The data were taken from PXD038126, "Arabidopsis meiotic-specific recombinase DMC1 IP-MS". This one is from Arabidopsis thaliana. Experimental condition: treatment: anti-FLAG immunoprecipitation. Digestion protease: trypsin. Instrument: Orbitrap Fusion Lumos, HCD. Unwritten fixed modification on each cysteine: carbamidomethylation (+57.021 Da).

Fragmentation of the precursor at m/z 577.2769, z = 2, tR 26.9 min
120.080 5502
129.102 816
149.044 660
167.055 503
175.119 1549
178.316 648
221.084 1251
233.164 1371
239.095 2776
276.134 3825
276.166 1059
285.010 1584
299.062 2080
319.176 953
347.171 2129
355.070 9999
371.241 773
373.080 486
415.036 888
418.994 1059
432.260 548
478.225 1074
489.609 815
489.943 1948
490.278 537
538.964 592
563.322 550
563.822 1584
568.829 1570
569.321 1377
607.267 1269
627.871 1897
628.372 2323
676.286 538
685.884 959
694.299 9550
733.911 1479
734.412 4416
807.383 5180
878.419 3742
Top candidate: AGFAISESSER
Confidence in the match: firm
Formula: C48H76N14O19; Intensity explained: 43%; Bond coverage: 6 of 10; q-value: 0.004; Termini: one end was not made by the enzyme
What each peak is: 120.080 Imm-F; 175.119 y1; 276.134 b3; 319.176 a4; 347.171 b4; 478.225 y4; 607.267 y5; 676.286 y6-18; 694.299 y6; 807.383 y7; 878.419 y8